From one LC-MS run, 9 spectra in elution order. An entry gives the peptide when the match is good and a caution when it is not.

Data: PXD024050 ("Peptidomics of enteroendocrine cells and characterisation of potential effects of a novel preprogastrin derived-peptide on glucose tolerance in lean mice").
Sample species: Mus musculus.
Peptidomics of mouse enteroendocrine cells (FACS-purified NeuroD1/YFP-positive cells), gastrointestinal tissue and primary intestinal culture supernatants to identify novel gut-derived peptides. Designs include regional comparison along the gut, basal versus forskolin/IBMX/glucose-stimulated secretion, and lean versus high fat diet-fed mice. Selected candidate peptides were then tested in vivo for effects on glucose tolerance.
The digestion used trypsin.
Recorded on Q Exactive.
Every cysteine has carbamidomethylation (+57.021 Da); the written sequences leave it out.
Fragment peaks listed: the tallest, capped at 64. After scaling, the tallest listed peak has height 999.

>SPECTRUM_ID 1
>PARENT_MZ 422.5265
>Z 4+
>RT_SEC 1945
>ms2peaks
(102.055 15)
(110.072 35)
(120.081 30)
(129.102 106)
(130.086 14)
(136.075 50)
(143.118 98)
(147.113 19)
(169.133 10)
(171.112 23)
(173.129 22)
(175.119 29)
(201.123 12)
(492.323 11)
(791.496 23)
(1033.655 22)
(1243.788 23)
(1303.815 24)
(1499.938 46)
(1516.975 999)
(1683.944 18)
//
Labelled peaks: no assignments
First choice: unidentified

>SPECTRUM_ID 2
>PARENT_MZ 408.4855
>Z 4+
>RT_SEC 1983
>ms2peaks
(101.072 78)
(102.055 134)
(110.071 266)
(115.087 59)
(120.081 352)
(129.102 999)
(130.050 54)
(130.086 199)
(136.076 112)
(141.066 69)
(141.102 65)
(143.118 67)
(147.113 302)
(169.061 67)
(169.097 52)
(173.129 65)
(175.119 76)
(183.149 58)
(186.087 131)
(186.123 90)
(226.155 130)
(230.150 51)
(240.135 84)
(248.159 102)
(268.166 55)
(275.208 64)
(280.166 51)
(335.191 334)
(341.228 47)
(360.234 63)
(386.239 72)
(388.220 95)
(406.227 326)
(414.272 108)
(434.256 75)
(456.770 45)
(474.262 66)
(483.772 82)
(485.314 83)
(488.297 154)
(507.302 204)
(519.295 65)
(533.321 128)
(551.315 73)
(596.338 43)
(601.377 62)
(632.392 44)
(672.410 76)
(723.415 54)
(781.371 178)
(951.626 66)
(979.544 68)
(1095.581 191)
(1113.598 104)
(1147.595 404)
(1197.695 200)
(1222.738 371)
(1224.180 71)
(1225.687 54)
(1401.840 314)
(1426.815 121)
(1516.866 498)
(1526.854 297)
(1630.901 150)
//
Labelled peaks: imm E 102.06, y1-H2O 129.10, y1-NH3 130.09, y1 147.11, y2-H2O 230.15, y2 248.16, y3 335.19, y4-H2O 388.22, y4 406.23, b8-NH3^2 483.77, b6-NH3 723.42, b9-NH3 1095.58, a10 1197.70, b10 1225.69, y12 1401.84, y13 1516.87, precursor 1630.90
First choice: NDLRKLKDELASTK
Est. probability: 90%
Other possibilities: none in contention

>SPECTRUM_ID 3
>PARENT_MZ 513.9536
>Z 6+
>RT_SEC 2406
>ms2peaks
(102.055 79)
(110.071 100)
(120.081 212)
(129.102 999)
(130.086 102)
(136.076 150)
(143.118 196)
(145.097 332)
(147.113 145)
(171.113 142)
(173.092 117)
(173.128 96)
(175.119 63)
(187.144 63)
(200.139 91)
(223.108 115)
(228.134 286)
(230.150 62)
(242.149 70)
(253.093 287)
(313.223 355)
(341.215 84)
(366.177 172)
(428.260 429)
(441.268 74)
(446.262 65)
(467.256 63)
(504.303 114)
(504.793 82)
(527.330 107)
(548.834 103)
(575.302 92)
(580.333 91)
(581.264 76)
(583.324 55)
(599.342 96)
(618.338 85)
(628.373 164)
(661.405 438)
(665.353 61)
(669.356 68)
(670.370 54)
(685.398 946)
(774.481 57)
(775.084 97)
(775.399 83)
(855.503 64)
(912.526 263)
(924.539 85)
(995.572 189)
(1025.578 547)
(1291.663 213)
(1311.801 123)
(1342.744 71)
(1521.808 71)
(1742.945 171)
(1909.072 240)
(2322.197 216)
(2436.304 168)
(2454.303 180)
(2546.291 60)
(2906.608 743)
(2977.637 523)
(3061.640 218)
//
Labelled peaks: imm E 102.06, y1-H2O 129.10, y1-NH3 130.09, a2 145.10, y1 147.11, b2 173.09, y4 446.26, y5 575.30, int PRPDD 581.26, y6-H2O 685.40, y21^3 775.08, y16 1742.95, y22 2436.30, y26 2906.61, y27 2977.64
First choice: TATKIQIPRPDDPSNQIKITGTKEGIEK
Est. probability: 90%
Other possibilities: none in contention

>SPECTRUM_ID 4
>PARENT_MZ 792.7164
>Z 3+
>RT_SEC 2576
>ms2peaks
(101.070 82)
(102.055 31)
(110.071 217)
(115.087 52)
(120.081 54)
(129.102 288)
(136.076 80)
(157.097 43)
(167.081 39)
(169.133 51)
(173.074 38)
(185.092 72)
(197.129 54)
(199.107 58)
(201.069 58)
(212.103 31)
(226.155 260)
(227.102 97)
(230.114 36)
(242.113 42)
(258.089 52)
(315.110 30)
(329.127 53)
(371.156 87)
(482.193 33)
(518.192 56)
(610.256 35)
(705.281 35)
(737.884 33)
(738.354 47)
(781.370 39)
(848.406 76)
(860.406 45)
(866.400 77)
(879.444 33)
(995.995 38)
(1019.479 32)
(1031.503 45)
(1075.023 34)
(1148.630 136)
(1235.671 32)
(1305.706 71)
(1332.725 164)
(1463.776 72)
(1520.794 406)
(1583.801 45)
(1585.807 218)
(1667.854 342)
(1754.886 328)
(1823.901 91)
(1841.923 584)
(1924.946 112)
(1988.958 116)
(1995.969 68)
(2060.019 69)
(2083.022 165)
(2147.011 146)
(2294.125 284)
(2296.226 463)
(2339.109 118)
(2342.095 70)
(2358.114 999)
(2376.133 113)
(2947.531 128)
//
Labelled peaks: a1 101.07, imm F 120.08, b2-H2O 212.10, b2 230.11, b4-NH3 371.16, b5-NH3 518.19, b23-NH3^2 1019.48, y14 1305.71, y16 1463.78, y17 1520.79, y18 1667.85, y19 1754.89, y20-H2O 1823.90, y20 1841.92, y21 1988.96, y22 2060.02, y23-CH4SO 2083.02, y23 2147.01, precursor 2376.13
First choice: QTSAM(ox)SSFGGTGGGSVRIGSGGVFR
Est. probability: 90%
Other possibilities: none in contention

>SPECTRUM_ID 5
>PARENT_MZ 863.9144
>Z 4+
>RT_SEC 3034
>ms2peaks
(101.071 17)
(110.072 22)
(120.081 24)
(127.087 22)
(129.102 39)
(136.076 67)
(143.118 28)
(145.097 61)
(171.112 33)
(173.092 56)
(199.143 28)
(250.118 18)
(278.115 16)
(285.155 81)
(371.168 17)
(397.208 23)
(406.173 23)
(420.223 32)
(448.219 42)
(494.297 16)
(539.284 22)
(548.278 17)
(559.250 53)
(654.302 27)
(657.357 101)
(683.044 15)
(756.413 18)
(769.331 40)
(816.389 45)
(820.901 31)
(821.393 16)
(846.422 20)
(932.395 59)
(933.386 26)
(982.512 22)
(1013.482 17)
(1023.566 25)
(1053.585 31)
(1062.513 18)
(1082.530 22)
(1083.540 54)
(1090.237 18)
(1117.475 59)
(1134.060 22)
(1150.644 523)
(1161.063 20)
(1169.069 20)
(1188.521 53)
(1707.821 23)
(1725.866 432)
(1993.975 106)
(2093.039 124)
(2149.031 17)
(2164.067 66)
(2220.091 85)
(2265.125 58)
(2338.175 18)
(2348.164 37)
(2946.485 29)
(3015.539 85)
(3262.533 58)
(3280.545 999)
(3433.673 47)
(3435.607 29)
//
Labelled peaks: imm Q 101.07, imm F 120.08, y1-H2O 129.10, imm Y 136.08, int VA-CO 143.12, a2 145.10, int VA 171.11, b2 173.09, y3 397.21, y5 539.28, y10^2 559.25, y6 654.30, y7 769.33, y8 932.40, y18^2 1013.48, b18^2 1083.54, y10 1117.48, y11 1188.52, b18-NH3 2149.03, b19 2265.13, y28-H2O 3262.53, y28 3280.55
First choice: ATPEERPKLEEFFARNSYVAGQYDDAASYK
Est. probability: 90%
Other possibilities: none in contention

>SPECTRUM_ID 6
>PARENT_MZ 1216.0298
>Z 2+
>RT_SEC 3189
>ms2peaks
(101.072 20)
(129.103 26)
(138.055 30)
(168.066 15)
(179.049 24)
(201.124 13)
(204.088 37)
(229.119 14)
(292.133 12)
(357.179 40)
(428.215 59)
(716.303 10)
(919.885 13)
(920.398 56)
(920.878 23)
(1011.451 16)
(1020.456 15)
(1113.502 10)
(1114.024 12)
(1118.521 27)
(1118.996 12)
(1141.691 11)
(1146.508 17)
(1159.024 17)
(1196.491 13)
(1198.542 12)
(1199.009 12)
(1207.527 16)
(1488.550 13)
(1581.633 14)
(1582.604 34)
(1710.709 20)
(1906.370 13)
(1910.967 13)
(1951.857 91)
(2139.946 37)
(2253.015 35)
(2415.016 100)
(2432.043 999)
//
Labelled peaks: imm Q 101.07, y1 179.05, a2 201.12, b2 229.12, y2 292.13, b3 357.18, b4 428.22, b15^2 919.89, b9 1146.51, precursor-NH3^2 1207.53, b13 1581.63, b16 1951.86, b18 2139.95, b19 2253.02
First choice: DLQALCCREGCSMKELSTLC
Est. probability: 90%
Other possibilities: none in contention

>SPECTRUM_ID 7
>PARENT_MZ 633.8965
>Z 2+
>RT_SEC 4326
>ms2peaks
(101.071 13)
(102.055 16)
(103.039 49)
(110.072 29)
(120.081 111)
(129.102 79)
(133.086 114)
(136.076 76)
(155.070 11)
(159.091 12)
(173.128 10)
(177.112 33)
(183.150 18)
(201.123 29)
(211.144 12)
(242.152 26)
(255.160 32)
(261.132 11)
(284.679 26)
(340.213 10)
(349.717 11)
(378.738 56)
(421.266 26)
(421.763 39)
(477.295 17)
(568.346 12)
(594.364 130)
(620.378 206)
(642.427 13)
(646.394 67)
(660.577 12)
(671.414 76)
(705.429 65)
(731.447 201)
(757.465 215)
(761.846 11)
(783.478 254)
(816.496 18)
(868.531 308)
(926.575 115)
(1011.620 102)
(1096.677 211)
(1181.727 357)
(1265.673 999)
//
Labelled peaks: no assignments
First choice: unidentified

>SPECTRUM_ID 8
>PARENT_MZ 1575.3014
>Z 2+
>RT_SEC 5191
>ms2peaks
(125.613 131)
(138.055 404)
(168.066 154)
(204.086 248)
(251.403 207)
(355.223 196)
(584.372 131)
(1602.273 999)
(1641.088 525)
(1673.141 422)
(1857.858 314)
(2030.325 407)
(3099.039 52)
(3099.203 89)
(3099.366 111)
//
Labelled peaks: no assignments
First choice: no confident match

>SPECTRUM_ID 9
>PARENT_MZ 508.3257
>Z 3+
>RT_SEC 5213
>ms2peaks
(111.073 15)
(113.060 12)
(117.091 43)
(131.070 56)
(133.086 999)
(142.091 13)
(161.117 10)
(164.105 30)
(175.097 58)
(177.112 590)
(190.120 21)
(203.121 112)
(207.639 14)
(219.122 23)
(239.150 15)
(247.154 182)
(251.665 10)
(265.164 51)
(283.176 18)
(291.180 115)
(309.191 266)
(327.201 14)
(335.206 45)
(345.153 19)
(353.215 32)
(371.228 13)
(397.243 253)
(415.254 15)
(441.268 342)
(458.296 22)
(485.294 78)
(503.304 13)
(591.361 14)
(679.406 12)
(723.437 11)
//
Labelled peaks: no assignments
First choice: no reliable match